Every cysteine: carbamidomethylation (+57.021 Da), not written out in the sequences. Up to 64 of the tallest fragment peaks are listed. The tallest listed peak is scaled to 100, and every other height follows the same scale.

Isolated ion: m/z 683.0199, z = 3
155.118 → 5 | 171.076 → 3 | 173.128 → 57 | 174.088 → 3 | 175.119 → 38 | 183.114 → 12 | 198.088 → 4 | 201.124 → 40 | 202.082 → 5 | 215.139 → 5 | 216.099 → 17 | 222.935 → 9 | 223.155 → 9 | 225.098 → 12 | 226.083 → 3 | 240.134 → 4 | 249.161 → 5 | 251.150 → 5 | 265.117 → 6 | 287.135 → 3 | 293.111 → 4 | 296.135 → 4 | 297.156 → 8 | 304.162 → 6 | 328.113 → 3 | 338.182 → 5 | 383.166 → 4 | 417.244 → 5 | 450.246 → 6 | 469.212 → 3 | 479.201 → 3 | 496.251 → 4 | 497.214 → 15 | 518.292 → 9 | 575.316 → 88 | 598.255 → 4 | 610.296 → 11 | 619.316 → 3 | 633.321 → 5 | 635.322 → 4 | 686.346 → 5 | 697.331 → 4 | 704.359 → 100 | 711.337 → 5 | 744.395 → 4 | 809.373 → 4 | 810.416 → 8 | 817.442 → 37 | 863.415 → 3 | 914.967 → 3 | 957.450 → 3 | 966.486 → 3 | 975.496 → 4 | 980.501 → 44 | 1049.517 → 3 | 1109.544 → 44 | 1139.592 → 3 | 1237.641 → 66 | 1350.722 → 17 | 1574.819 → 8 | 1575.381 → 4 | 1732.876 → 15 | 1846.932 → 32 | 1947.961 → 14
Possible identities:
1. VTNSASHIKEYIEGTIER - 99%
PTMs: none; Monoisotopic mass: 2046.0382 Da; Precursor error: -0.2 ppm; Cleavages seen: 16 of 17; Neutral mass: 2046.038 Da; Residues the ladder does not order: S4-A5
Annotated peaks: 175.119 [y1 +R], 304.162 [y2 +E], 417.244 [y3 +I], 518.292 [y4 +T], 575.316 [y5 +G], 704.359 [y6 +E], 817.442 [y7 +I], 980.501 [y8 +Y], 1109.544 [y9 +E], 1237.641 [y10 +K], 619.316 [y10 2+], 1350.722 [y11 +I], 744.395 [y12 2+ +H], 1574.819 [y13 +S], 1732.876 [y15 +SA], 1846.932 [y16 +N], 1947.961 [y17 +T], 201.124 [b2 +VT], 697.331 [b7], 810.416 [b8 +I], 287.135 [y2-NH3], 686.346 [y6-H2O], 914.967 [y16-H2O 2+], 183.114 [b2-H2O], 297.156 [b3-H2O], 173.128 [a2], 174.088 [int NS-CO], 198.088 [int TN-H2O], 202.082 [int NS], 215.139 [int TI], 216.099 [int TN], 223.155 [int HI-CO], 225.098 [int SH], 251.150 [int HI], 265.117 [int EY-CO], 293.111 [int EY], 296.135 [int ASH], 338.182 [int SHI], 383.166 [int SASH]

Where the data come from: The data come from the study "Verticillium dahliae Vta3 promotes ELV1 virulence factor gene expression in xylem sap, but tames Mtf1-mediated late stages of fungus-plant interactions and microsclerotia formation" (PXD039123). Sample from Verticillium dahliae JR2. The study examines how the transcription factor Vta3 of the tomato wilt fungus Verticillium dahliae controls virulence genes and the regulator Mtf1. For proteomics, GFP-Trap pull-downs from the wild type, a free-GFP strain and a Vta3-GFP strain tested whether Mtf1 co-purifies with Vta3. Proteolysis: trypsin. Mass spectrometer used: Q Exactive HF. Fragment peaks have been charge-reduced to 1+ wherever their charge could be determined.